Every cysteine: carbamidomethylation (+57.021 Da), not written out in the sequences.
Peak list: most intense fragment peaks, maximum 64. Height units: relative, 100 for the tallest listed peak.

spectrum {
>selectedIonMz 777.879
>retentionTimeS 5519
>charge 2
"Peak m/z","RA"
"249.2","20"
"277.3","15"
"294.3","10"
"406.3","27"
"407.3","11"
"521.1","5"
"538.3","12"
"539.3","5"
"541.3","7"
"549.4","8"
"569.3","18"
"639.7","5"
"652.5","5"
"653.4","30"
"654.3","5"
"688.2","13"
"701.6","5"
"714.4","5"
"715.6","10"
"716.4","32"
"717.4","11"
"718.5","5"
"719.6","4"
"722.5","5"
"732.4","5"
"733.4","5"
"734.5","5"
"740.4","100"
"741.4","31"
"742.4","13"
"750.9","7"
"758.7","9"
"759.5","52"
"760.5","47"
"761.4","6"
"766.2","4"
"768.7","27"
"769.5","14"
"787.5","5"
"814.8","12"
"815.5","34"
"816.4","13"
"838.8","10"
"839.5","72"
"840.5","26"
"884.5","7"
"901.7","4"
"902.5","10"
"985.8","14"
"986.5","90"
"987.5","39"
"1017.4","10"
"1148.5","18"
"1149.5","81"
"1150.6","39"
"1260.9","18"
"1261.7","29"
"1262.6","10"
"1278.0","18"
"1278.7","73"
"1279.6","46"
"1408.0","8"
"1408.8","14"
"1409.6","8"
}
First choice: YLEYFVSDMIFK [very high]
Modified residues: none
Elemental formula: C76H107N13O20S
Calculated monoisotopic mass: 1553.7476 Da
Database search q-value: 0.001
Order taken from the database: Y1-L2
Fragment matches: 294.3 = y(2), 407.3 = y(3), 538.3 = y(4), 653.4 = y(5), 740.4 = y(6), 839.5 = y(7), 986.5 = y(8), 1149.5 = y(9), 1278.7 = y(10), 639.7 = y(10)^2, 277.3 = b(2), 406.3 = b(3), 569.3 = b(4), 716.4 = b(5), 815.5 = b(6), 902.5 = b(7), 1017.4 = b(8), 1148.5 = b(9), 1261.7 = b(10), 1408.8 = b(11), 722.5 = y(6)-H2O, 884.5 = b(7)-H2O, 249.2 = a(2), 541.3 = a(4), 787.5 = a(6), 768.7 = precursor-H2O^2, 539.3 = y(4) 13C, 654.3 = y(5) 13C, 717.4 = b(5) 13C, 741.4 = y(6) 13C, 816.4 = b(6) 13C, 840.5 = y(7) 13C, 987.5 = y(8) 13C, 1150.6 = y(9) 13C, 1262.6 = b(10) 13C, 1279.6 = y(10) 13C, 1409.6 = b(11) 13C

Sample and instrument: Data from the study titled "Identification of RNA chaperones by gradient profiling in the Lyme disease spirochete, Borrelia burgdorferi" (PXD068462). The sample was sourced from Borreliella burgdorferi. Experimental condition: run type: fraction series; strain: B31-5A4; material: cell lysate; medium: BSK-II medium; extract: glycerol gradient 10-40% fraction; fraction: fraction 7. The digestion used trypsin. Instrument and fragmentation method: LTQ Orbitrap Velos, CID. Fragment masses are of low resolution, good to about 0.5 m/z.